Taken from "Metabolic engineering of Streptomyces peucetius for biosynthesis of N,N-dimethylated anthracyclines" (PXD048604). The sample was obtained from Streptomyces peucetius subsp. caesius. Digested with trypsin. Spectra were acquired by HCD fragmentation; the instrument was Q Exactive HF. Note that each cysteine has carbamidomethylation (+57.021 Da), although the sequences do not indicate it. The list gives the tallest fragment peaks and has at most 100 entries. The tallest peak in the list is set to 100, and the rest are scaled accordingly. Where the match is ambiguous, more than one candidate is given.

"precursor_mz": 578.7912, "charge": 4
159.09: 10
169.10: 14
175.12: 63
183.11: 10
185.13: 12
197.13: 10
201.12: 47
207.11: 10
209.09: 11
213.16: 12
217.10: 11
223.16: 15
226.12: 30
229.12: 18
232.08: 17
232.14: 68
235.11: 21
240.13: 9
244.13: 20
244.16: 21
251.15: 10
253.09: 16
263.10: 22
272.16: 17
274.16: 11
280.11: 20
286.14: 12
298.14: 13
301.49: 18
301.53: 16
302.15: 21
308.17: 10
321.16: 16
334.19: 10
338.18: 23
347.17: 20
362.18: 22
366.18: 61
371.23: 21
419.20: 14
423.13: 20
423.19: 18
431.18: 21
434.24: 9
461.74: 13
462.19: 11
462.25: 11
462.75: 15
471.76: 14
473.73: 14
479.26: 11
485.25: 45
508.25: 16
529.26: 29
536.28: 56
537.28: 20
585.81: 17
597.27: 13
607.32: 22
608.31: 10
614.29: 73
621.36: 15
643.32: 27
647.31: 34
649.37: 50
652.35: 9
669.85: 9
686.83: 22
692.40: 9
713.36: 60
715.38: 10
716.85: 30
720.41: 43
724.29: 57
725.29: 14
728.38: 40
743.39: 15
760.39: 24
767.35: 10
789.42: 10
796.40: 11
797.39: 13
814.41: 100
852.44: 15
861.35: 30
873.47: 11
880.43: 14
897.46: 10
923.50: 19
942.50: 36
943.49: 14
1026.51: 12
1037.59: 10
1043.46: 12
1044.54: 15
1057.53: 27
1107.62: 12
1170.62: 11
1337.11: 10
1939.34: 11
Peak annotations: 175.12 y1+ +R | 338.18 y2+ +Y | 485.25 y3+ +F | 614.29 y4+ +E | 713.36 y5+ +V | 814.41 y6+ +T | 942.50 y7+ +K | 471.76 y7++ | 1057.53 y8+ +D | 529.26 y8++ | 1170.62 y9+ +L | 585.81 y9++ | 643.32 y10++ +D | 716.85 y11++ +F | 229.12 b2+ +ID | 366.18 b3+ +H | 479.26 b4+ +I | 240.13 b4++ | 536.28 b5+ +G | 649.37 b6+ +I | 720.41 b7+ +A | 880.43 b8+ +C | 321.16 y2-NH3+ | 597.27 y4-NH3+ | 796.40 y6-H2O+ | 797.39 y6-NH3+ | 462.75 y7-H2O++ | 201.12 a2+ | 852.44 a8+ | 185.13 internal IA | 223.16 internal HI-CO | 232.08 internal AC | 235.11 internal FD-CO | 244.13 internal DK | 251.15 internal HI | 253.09 internal DH | 263.10 internal FD | 308.17 internal HIG | 423.13 internal CFD
Possible identities:
- IDHIGIACFDLDKTVEFYR [99%]
Mods: only the fixed ones
Elemental formula: C105H158N26O31S
Monoisotopic mass: 2311.1307 Da
Share of listed intensity explained: 52%
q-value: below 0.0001
Neutral mass: 2311.136 Da